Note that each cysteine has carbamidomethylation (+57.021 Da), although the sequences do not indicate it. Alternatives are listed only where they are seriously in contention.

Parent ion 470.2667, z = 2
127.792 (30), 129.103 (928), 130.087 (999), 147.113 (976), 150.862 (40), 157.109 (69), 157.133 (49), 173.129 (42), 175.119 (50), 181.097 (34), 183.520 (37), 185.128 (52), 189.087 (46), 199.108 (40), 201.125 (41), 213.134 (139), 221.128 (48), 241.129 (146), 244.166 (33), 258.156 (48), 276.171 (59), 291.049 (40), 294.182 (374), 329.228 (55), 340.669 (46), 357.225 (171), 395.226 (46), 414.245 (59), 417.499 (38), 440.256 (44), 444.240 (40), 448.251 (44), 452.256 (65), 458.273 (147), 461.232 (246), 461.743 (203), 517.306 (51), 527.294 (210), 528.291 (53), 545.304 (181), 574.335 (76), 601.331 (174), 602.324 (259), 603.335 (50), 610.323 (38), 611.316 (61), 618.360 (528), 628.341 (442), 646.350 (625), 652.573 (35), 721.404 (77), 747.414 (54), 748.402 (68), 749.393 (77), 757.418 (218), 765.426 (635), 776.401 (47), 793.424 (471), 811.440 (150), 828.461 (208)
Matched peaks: 130.087 -> y1-NH3, 147.113 -> y1, 129.103 -> y1-H2O, 765.426 -> a7, 646.350 -> b6, 618.360 -> a6, 793.424 -> b7, 628.341 -> b6-H2O, 294.182 -> y2, 527.294 -> b5-H2O, 545.304 -> b5, 357.225 -> b3, 458.273 -> b4, 241.129 -> b2-NH3, 276.171 -> y2-H2O, 329.228 -> a3, 517.306 -> a5, 221.128 -> b4-NH3²⁺, 258.156 -> b2, 776.401 -> b7-NH3, 189.087 -> internal TS, 395.226 -> y3, 440.256 -> b4-H2O, 173.129 -> internal TV-CO, 201.125 -> internal TV
Putative peptide: RTVTSTFK
How sure: confident
Not ruled out: none found
PTMs: none; Theoretical neutral mass: 938.5185 Da; Precursor mass error: +0.3 ppm; Matched intensity: 71%; Bond coverage: 6 of 7; Organism: Dictyostelium discoideum; Observed mass: 938.519 Da

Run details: The sample was prepared from Dictyostelium discoideum. Recorded for this sample: strain: AX3; genotype: wild type; treatment: immunoprecipitation with anti-O-Ser-fucose antibody; extract: anti-FOS immunoprecipitate. Digestion: trypsin. Spectra were recorded on Q Exactive Plus using HCD fragmentation.